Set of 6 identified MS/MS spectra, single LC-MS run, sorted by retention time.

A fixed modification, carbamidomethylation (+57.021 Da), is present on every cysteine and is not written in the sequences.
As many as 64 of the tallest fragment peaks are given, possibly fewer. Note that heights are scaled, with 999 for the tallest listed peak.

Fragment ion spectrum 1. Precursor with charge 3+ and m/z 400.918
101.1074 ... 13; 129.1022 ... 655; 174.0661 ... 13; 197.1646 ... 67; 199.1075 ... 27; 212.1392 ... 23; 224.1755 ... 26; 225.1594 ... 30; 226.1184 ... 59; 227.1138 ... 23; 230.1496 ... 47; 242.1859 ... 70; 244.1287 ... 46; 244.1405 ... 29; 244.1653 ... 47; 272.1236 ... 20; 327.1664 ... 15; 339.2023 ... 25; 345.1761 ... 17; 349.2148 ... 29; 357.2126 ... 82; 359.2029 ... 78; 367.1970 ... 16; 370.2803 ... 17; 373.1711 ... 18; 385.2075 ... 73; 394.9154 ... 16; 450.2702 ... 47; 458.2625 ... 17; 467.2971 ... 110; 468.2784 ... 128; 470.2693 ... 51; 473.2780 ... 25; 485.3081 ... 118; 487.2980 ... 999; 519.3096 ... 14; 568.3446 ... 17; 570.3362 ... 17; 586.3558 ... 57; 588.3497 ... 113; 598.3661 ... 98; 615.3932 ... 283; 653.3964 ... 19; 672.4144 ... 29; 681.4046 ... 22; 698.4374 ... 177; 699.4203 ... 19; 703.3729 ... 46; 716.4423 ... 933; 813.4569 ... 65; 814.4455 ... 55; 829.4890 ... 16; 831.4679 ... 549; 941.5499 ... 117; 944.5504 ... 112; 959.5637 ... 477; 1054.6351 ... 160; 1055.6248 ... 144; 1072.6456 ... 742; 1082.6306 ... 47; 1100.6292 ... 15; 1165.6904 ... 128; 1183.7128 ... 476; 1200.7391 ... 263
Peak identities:
487.30 → y4
716.44 → y6
1072.65 → y9
129.10 → y1-H2O
831.47 → y7
959.56 → y8
615.39 → y5
1200.74 → p
1054.64 → b9
1055.62 → y9-NH3
468.28 → b4-NH3
485.31 → b4
941.55 → y8-H2O
467.30 → b4-H2O
598.37 → y5-NH3
357.21 → LKD internal
242.19 → b2
813.46 → y7-H2O
586.36 → b5
814.45 → y7-NH3
470.27 → y4-NH3
230.15 → TK internal
244.17 → y2
244.13 → KD internal
225.16 → b2-NH3
244.14 → SR internal
349.21 → b6-NH3++
224.18 → b2-H2O
212.14 → TK-H2O internal
699.42 → y6-NH3
458.26 → LKDT internal
370.28 → b3
568.34 → b5-H2O
345.18 → KDT internal
394.92 → p-H2O+++
327.17 → KDT-H2O internal
519.31 → b9-NH3++
101.11 → a1
Sequence: KLKDTKSRPK - 99%
PTMs: none
Formula: C52H97N17O15
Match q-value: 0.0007

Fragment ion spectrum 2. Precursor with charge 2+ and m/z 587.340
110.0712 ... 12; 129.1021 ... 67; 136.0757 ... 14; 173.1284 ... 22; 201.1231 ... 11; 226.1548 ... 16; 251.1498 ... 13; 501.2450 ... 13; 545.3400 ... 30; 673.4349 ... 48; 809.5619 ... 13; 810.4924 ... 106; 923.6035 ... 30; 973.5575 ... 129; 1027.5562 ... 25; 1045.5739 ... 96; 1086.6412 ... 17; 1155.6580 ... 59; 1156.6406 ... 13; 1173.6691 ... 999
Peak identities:
1173.67 → p
973.56 → y7
810.49 → y6
129.10 → y1-H2O
673.43 → y5
545.34 → y4
173.13 → a2
1086.64 → y8
136.08 → imm. Y
501.25 → b4
110.07 → imm. H
201.12 → b2
Sequence: SLYHKLREK - 99%
PTMs: none
Formula: C53H88N16O14
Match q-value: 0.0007

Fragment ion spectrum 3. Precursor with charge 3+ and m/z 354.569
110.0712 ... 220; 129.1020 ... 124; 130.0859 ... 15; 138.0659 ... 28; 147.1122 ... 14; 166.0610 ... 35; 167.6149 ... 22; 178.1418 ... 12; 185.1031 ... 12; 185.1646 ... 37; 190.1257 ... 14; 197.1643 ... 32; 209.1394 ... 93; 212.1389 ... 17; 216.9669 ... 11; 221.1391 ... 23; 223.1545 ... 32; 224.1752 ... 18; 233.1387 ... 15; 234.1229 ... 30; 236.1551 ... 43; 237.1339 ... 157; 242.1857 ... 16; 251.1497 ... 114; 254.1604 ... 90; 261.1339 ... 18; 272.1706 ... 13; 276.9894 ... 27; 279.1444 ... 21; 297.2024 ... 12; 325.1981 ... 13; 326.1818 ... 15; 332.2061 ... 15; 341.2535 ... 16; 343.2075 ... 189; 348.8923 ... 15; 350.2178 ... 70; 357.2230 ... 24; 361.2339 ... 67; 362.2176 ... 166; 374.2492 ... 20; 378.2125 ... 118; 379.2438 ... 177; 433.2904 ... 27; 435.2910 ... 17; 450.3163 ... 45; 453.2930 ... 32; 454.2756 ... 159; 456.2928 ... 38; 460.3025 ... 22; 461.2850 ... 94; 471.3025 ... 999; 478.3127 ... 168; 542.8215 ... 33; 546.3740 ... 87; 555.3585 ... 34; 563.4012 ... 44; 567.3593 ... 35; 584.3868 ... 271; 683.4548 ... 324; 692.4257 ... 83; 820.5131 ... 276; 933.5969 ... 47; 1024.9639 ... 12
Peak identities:
471.30 → y4
683.45 → y6
820.51 → y7
584.39 → y5
110.07 → imm. H
379.24 → b3
478.31 → b4
362.22 → b3-NH3
454.28 → y4-NH3
237.13 → HV internal
129.10 → y1-H2O
251.15 → LH internal
461.29 → b4-NH3
209.14 → HV-CO internal
254.16 → PR internal
350.22 → LHV internal
361.23 → b3-H2O
933.60 → y8
450.32 → a4
236.16 → y4++
567.36 → y5-NH3
223.15 → LH-CO internal
453.29 → y4-H2O
357.22 → y3-NH3
460.30 → b4-H2O
374.25 → y3
224.18 → b2-H2O
242.19 → b2
348.89 → p-NH3+++
130.09 → y1-NH3
147.11 → y1
190.13 → b3++
325.20 → PRA internal
Sequence: KLHVIPRAK - 99%
PTMs: none
Formula: C49H88N16O10
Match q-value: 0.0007

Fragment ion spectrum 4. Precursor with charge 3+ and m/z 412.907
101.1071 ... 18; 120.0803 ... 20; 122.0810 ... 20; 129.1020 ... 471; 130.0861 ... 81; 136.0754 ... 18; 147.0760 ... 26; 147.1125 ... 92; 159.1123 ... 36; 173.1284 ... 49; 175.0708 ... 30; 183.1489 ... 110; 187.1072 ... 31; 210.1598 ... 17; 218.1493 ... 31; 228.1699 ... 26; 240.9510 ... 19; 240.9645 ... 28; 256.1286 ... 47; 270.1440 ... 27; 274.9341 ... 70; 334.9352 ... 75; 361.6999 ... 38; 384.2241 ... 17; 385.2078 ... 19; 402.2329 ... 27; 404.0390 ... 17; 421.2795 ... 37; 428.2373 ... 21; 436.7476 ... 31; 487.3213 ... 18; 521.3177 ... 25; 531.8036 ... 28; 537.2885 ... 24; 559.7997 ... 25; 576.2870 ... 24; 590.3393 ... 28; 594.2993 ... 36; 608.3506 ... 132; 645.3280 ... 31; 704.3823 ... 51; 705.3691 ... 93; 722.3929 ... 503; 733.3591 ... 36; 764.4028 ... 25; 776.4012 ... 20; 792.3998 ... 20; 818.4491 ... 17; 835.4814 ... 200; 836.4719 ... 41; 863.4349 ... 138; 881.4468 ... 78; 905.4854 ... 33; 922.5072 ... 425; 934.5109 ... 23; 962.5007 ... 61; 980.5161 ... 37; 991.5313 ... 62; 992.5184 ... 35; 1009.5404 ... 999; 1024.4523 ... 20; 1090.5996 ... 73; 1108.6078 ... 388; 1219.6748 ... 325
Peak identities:
1009.54 → y9
722.39 → y6
129.10 → y1-H2O
922.51 → y8
1108.61 → y10
835.48 → y7
608.35 → y5
705.37 → y6-NH3
147.11 → y1
130.09 → y1-NH3
1090.60 → b10
991.53 → y9-H2O
704.38 → y6-H2O
361.70 → y6++
159.11 → VS-CO internal
992.52 → y9-NH3
905.49 → y8-NH3
187.11 → VS internal
218.15 → y2
436.75 → b8++
175.07 → SS internal
590.34 → y5-H2O
402.23 → b4
228.17 → b2
147.08 → SS-CO internal
521.32 → y4
537.29 → b10-NH3++
428.24 → b8-NH3++
120.08 → imm. F
385.21 → b4-NH3
101.11 → a1
818.45 → y7-NH3
210.16 → b2-H2O
384.22 → b4-H2O
Sequence: KVSSINSRFAK - 99%
PTMs: none
Formula: C54H93N17O16
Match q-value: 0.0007

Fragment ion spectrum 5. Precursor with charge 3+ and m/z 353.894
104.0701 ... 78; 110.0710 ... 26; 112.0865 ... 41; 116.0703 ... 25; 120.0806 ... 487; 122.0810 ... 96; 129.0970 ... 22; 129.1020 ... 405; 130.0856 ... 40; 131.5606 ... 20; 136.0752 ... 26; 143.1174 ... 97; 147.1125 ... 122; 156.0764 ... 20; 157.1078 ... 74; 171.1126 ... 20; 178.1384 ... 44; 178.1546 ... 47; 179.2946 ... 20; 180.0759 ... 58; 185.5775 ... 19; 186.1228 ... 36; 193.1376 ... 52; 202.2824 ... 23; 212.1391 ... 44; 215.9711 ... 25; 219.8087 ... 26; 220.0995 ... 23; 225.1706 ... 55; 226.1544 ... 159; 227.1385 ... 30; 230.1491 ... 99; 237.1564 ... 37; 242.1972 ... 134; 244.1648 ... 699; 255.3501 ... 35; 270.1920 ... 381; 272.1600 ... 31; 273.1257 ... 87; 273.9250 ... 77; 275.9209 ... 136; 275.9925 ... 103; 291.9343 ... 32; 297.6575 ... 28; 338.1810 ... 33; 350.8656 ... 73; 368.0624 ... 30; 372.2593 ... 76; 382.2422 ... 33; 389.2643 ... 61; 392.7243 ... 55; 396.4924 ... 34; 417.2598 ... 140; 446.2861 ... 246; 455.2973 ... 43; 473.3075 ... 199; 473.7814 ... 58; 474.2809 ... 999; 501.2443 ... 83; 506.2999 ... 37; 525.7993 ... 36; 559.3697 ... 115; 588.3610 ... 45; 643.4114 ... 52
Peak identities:
474.28 → b4
244.16 → y2
120.08 → imm. F
129.10 → y1-H2O
270.19 → b2
446.29 → a4
473.31 → y4
226.15 → y2-H2O
417.26 → b3
242.20 → a2
147.11 → y1
230.15 → TK internal
143.12 → GL-CO internal
372.26 → y3
389.26 → a3
643.41 → y6
212.14 → TK-H2O internal
455.30 → y4-H2O
112.09 → imm. R-NH3
130.09 → y1-NH3
237.16 → y4++
272.16 → GLT internal
227.14 → y2-NH3
171.11 → GL internal
Sequence: RLFGLTKPK - 99%
PTMs: none
Formula: C50H86N14O11
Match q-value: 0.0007

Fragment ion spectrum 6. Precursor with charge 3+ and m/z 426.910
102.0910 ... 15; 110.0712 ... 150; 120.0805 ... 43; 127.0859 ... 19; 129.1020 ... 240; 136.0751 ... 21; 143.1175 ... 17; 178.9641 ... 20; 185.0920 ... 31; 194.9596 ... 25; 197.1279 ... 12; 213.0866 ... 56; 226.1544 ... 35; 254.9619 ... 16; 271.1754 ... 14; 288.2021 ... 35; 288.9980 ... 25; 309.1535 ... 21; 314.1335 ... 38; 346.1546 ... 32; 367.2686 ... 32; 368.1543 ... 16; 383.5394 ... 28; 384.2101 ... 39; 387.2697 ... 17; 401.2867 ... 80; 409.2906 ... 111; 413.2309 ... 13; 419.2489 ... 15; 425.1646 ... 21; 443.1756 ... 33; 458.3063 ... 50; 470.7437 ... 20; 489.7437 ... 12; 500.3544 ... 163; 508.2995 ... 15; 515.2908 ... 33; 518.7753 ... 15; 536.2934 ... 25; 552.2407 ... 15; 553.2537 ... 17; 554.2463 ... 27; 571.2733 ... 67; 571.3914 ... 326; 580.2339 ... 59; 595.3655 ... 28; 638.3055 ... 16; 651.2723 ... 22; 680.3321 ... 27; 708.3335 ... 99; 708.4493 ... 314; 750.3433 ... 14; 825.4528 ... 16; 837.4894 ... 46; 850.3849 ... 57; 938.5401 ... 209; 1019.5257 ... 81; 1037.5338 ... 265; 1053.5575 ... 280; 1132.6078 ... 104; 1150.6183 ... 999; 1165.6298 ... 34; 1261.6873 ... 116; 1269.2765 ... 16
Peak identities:
1150.62 → y10
571.39 → y5
708.45 → y6
1053.56 → y9
938.54 → y8
500.35 → y4
110.07 → imm. H
1132.61 → y10-H2O
708.33 → b6
401.29 → y3
571.27 → b5
580.23 → PDTEH internal
213.09 → PD internal
837.49 → y7
384.21 → y10+++
314.13 → PDT internal
226.15 → b2
288.20 → y2
443.18 → PDTE internal
346.15 → b6-NH3++
185.09 → PD-CO internal
680.33 → a6
554.25 → b5-NH3
651.27 → PDTEHA internal
368.15 → TEH internal
419.25 → y7++
518.78 → y9-NH3++
271.18 → y2-NH3
Sequence: KPDTEHAVIRL - 99%
PTMs: none
Formula: C56H95N17O17
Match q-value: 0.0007

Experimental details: Species sampled: Homo sapiens. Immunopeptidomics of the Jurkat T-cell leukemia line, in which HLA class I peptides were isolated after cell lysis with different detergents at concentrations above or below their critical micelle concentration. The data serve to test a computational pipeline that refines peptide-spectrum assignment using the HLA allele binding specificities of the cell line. No enzymatic digestion preceded the measurement of these peptides. The spectra were recorded on Orbitrap Fusion Lumos.